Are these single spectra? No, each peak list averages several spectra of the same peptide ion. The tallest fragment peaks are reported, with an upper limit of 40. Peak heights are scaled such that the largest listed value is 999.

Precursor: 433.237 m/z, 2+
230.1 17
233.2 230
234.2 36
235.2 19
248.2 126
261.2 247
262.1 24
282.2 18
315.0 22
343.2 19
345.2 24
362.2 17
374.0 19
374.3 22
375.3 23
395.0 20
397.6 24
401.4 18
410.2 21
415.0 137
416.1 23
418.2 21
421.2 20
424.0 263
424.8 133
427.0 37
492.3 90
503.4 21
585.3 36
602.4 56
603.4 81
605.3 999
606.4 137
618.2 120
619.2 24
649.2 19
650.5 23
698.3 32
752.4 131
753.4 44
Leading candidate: IFLEDTK (prob. 0.98)
Chemical formula: C40H64N8O13
Theoretical neutral mass: 864.4593 Da
Matched intensity: 65%
Bonds covered: 5 of 6
Taxon: Schizosaccharomyces pombe
Order not shown by the fragments: T6-K7
Ions assigned: 605.3 -> y_5, 261.2 -> b_2, 233.2 -> a_2, 606.4 -> y_5 iso1, 752.4 -> y_6, 248.2 -> y_2, 618.2 -> b_5, 492.3 -> y_4, 753.4 -> y_6 iso1, 619.2 -> b_5 iso1, 345.2 -> y_3-H2O, 374.3 -> b_3, 503.4 -> b_4

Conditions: The analysed material came from Schizosaccharomyces pombe. Spectra were acquired by CID fragmentation. The fragment scans are low resolution (about ±0.5 m/z).